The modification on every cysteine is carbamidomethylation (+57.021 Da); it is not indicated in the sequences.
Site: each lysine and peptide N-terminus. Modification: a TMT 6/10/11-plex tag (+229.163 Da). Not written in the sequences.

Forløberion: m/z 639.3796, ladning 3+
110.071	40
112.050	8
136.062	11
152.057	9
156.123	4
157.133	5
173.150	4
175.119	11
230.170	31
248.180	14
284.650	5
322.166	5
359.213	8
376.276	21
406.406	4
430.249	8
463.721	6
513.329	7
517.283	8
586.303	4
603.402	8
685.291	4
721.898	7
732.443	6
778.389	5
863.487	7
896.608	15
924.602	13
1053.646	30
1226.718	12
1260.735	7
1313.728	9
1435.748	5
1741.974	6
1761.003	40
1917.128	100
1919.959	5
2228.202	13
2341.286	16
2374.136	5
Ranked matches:
1. SKLHEMEGAVK (99%)
Elemental formula: C76[13C]12H149N18[15N]3O23S | Monoisotopic mass: 1915.1170 Da | Precursor error: +0.0 ppm | Intensity explained: 34% | Bonds covered: 5 of 10 | Measured neutral mass: 1915.117 Da | Order taken from the database: S1-H4, G8-V10
Peak annotations: 110.071 H immonium, 230.170 intact tag, 376.276 y1, 603.402 y4, 732.443 y5, 863.487 y6, 896.608 a4, 924.602 b4, 1053.646 b5, 1313.728 b7

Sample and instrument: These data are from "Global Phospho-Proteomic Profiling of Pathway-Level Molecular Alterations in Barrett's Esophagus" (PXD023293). The sample was prepared from Homo sapiens. Recorded for this sample: material: esophageal biopsy; multiplexed: Barrett's esophagus, paired adjacent normal and non-Barrett's control biopsies. Proteolysis was carried out with trypsin. Instrument: Q Exactive HF-X. Charge deconvolution was applied to those fragments whose charge was readable.